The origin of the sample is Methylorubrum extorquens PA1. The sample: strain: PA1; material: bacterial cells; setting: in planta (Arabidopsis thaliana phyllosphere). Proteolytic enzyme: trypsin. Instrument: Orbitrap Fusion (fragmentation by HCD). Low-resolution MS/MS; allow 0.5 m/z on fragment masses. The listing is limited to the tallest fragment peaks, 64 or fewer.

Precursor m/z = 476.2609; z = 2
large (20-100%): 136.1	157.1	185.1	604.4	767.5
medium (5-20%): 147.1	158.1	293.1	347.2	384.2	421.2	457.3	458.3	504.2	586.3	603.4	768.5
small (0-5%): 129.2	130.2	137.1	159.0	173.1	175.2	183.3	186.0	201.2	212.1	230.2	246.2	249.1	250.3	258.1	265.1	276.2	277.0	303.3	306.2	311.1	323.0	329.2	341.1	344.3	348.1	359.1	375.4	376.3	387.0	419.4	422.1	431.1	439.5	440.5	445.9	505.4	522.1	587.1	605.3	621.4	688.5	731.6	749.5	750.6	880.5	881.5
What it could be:
1. ALYEQTVK, 99%
Mods: none
Monoisotopic mass: 950.5073 Da
Precursor mass error: -0.1 ppm
Explained intensity: 72%
Residues whose order the peaks leave open: E4-Q5
Annotated peaks: 129.2 -> y1-H2O, 130.2 -> y1-NH3, 136.1 -> immonium Y, 147.1 -> y1, 157.1 -> a2, 185.1 -> b2, 246.2 -> y2, 347.2 -> y3, 384.2 -> y6 2+, 457.3 -> y4-H2O, 458.3 -> y4-NH3, 586.3 -> y5-H2O, 587.1 -> y5-H2O iso1, 604.4 -> y5, 605.3 -> b5, 749.5 -> y6-H2O, 750.6 -> y6-H2O iso1, 767.5 -> y6, 768.5 -> y6 iso1, 880.5 -> y7